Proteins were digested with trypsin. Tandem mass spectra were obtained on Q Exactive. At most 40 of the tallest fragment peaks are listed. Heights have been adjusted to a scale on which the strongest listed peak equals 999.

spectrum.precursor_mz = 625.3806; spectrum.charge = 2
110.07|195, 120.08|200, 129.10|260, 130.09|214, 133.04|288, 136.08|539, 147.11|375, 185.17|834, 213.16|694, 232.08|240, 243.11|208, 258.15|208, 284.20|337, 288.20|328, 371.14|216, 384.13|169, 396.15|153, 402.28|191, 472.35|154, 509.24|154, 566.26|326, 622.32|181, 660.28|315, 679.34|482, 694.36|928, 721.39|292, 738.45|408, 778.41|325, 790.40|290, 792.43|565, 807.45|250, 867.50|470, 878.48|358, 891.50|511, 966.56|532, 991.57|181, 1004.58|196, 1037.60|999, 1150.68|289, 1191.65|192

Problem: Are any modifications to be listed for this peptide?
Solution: No, nothing to report.

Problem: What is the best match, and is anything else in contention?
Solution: VLAVEHEILVK
Confidence: 0.99
Other contenders: none

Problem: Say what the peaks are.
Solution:
| m/z | ion |
|---|---|
| 110.07 | immonium H |
| 129.10 | y_1-H2O |
| 130.09 | y_1-NH3 |
| 147.11 | y_1 |
| 185.17 | a_2 |
| 213.16 | b_2 |
| 284.20 | b_3 |
| 396.15 | int EHE |
| 472.35 | y_4 |
| 509.24 | int EHEI |
| 738.45 | y_6 |
| 778.41 | b_7 |
| 867.50 | y_7 |
| 891.50 | b_8 |
| 966.56 | y_8 |
| 1004.58 | b_9 |
| 1037.60 | y_9 |
| 1150.68 | y_10 |
Likely interfering peptide: TGVIALPHGDLR/2 at m/z 624.86, with b_3 258.15, y_2 288.20, y_6 694.36, y_7 807.45, y_8 878.48, y_9 991.57